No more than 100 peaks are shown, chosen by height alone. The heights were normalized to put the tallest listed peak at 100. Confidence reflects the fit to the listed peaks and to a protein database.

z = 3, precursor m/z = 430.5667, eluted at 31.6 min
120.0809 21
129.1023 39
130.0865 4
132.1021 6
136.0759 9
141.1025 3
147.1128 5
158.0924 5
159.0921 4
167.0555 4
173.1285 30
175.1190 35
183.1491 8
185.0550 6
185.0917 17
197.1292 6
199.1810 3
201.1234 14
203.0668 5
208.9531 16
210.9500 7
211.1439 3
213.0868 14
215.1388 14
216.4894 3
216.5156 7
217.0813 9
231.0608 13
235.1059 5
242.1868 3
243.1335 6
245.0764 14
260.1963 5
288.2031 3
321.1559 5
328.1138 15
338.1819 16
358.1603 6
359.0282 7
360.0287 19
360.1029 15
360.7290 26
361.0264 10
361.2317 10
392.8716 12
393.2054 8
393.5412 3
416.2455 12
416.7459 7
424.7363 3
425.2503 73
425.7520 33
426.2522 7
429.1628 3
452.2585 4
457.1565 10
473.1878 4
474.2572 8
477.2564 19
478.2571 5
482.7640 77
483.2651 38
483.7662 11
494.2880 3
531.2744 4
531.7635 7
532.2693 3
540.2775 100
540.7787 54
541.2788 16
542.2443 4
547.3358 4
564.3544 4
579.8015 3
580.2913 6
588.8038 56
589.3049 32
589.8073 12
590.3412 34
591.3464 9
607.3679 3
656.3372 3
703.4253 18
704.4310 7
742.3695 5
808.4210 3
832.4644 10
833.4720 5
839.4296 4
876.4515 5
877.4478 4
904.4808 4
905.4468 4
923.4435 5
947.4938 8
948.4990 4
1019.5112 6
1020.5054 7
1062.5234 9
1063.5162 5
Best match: LPDDELLRYR
Confidence in the match: near certain, 99%
PTMs: none; Precursor error: +0.6 ppm; Explained intensity: 75%; Termini: one end was not made by the enzyme
Matched peaks:
m/z 175.1190: y1
m/z 338.1819: y2
m/z 494.2880: y3
m/z 607.3679: y4
m/z 360.7290: y5^2
m/z 425.2503: y6^2
m/z 482.7640: y7^2
m/z 540.2775: y8^2
m/z 588.8038: y9^2
m/z 392.8716: y9^3
m/z 211.1439: b2
m/z 158.0924: y1-17
m/z 321.1559: y2-17
m/z 477.2564: y3-17
m/z 590.3412: y4-17
m/z 703.4253: y5-17
m/z 832.4644: y6-17
m/z 416.2455: y6-18^2
m/z 947.4938: y7-17
m/z 1062.5234: y8-17
m/z 531.2744: y8-18^2
m/z 531.7635: y8-17^2
m/z 579.8015: y9-18^2
m/z 580.2913: y9-17^2
m/z 183.1491: a2
m/z 185.0917: int(PD-28)
m/z 203.0668: int(DD-28)
m/z 213.0868: int(PD)
m/z 215.1388: int(EL-28)
m/z 217.0813: int(DE-28)
m/z 231.0608: int(DD)
m/z 243.1335: int(EL)
m/z 245.0764: int(DE)
m/z 328.1138: int(PDD)
m/z 358.1603: int(DEL)
m/z 360.1029: int(DDE)
m/z 457.1565: int(PDDE)
m/z 473.1878: int(DDEL)
m/z 136.0759: Y immonium
m/z 361.2317: y5^2+i
m/z 393.2054: y9^3+i
m/z 393.5412: y9^3+2i
m/z 416.7459: y6-18^2+i
m/z 425.7520: y6^2+i
m/z 426.2522: y6^2+2i
m/z 478.2571: y3-17+i
m/z 483.2651: y7^2+i
m/z 483.7662: y7^2+2i
m/z 532.2693: y8-17^2+i
m/z 540.7787: y8^2+i
m/z 541.2788: y8^2+2i
m/z 589.3049: y9^2+i
m/z 589.8073: y9^2+2i
m/z 591.3464: y4-17+i
m/z 704.4310: y5-17+i
m/z 833.4720: y6-17+i
m/z 948.4990: y7-17+i

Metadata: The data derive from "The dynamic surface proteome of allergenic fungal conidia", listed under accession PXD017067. Sample conditions: organism: Alternaria alternata; material: resting conidia. The digestion used trypsin. Measured on Q Exactive.